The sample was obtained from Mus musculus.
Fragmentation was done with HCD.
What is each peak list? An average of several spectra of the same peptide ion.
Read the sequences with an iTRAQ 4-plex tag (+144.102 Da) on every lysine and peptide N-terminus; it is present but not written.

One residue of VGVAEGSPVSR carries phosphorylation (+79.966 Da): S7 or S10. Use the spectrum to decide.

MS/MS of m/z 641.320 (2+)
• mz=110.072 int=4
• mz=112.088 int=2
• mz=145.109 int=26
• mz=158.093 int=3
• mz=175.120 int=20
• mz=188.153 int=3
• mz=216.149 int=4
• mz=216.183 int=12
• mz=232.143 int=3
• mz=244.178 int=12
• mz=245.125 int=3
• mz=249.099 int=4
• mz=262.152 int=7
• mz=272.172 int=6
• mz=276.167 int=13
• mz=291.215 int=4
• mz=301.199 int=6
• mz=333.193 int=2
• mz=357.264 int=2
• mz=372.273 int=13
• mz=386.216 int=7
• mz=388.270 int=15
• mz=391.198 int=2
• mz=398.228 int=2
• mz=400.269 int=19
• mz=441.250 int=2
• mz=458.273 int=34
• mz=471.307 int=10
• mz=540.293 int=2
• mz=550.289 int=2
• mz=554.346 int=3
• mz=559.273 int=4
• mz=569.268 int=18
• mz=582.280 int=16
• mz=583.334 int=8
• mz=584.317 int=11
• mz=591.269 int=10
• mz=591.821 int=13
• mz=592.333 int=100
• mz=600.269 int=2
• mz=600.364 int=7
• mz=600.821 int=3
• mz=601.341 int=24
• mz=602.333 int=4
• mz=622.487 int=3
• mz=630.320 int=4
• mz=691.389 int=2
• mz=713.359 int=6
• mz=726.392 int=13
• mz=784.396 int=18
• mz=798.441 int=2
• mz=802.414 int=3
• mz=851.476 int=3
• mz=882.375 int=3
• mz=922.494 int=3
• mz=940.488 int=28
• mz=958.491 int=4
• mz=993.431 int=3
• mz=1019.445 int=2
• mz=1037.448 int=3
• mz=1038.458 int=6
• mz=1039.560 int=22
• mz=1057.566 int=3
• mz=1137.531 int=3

The modification lies on S7, hence VGVAEGS[+79.9663]PVSR. Looking at y2 at 262.152 and y4 at 458.273, the match is with S7, not with S10.

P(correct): 99%
Fragment ions: 175.120 y1, 262.152 y2, 458.273 y4, 882.375 y8, 1038.458 y10, 244.178 b1, 301.199 b2, 400.269 b3, 471.307 b4, 158.093 y1-NH3, 245.125 y2-NH3, 441.250 y4-NH3, 584.317 y6-H3PO4, 713.359 y7-H3PO4, 784.396 y8-H3PO4, 940.488 y10-H3PO4, 726.392 b7-H3PO4, 216.183 a1, 372.273 a3, 592.333 parent-H3PO4++, 112.088 imm R-NH3, 145.109 tag ion